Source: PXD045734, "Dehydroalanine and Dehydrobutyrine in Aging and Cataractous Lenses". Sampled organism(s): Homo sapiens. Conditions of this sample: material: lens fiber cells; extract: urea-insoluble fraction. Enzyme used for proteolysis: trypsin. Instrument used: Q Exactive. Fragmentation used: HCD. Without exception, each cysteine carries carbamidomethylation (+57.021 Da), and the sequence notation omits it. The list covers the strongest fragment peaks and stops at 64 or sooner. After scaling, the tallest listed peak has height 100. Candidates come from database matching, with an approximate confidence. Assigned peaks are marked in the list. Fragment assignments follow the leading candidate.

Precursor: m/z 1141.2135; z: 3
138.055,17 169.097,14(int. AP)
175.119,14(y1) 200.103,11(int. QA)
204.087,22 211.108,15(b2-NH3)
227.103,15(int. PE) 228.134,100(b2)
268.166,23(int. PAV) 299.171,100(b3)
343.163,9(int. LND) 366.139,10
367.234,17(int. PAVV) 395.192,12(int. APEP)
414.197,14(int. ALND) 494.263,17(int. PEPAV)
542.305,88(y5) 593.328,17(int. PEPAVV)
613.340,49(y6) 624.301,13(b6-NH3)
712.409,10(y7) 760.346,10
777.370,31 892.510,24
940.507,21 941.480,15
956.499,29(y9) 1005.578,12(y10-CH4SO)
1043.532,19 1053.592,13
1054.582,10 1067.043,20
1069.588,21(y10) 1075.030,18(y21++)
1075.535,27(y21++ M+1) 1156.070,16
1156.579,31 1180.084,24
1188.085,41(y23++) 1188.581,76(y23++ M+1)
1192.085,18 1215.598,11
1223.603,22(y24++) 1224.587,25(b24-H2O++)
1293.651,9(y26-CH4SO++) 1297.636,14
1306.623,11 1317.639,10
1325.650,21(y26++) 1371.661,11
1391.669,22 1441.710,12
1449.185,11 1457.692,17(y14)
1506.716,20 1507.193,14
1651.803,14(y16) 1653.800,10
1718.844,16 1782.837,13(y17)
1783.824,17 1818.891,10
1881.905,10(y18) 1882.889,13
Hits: {"VQALNDMGFAPEPAVVMGHSGEDLPM[+15.9949]VAPGNVR": "70%", "VQALNDMGFAPEPAVVM[+15.9949]GHSGEDLPMVAPGNVR": "25%"}
Positional isomers that this scan does not fully resolve.
Protein match: Neuronal cell adhesion molecule (NRCAM, Q92823)
Residues: 821-853
Organism: Homo sapiens